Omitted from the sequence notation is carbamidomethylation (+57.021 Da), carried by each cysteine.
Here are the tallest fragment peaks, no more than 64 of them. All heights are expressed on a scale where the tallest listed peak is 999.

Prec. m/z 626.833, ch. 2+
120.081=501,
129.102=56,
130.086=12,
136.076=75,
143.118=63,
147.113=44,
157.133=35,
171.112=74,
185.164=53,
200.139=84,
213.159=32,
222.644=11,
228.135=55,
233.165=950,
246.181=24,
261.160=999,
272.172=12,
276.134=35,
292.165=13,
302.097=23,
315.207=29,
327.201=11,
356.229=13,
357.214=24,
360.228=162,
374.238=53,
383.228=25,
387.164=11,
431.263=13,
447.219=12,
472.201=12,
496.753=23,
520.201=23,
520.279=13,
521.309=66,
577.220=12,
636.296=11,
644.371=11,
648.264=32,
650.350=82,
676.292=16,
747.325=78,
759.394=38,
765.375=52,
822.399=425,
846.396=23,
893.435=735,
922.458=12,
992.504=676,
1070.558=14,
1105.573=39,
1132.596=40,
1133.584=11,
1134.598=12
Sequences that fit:
#1 FLVAGDEFQVK	0.99
Molecular formula: C59H89N13O17; Backbone bonds with an ion: 9 of 10; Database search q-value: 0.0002
Ion assignments:
147.113 y1
246.181 y2
374.238 y3
521.309 y4
650.350 y5
765.375 y6
822.399 y7
893.435 y8
447.219 y8^2+
992.504 y9
496.753 y9^2+
261.160 b2
360.228 b3
431.263 b4
129.102 y1-18
130.086 y1-17
356.229 y3-18
357.214 y3-17
233.165 a2
143.118 internal VA-28
171.112 internal VA
185.164 internal LV-28
200.139 internal QV-28
213.159 internal LV
228.135 internal QV
276.134 internal FQ
302.097 internal GDE
520.201 internal DEFQ
120.081 F immonium

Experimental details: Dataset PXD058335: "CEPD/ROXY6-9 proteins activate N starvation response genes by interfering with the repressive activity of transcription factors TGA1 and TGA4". The sample material stems from Arabidopsis thaliana. Recorded for this sample: strain: Col-0; material: root; treatment: biotin 150 µM, 1 h; extract: streptavidin pull-down of biotinylated proteins. Enzyme used for proteolysis: trypsin. Analysis was carried out on Q Exactive HF. The peak lists were processed by MaxQuant, which moves fragments of known charge to their 1+ m/z.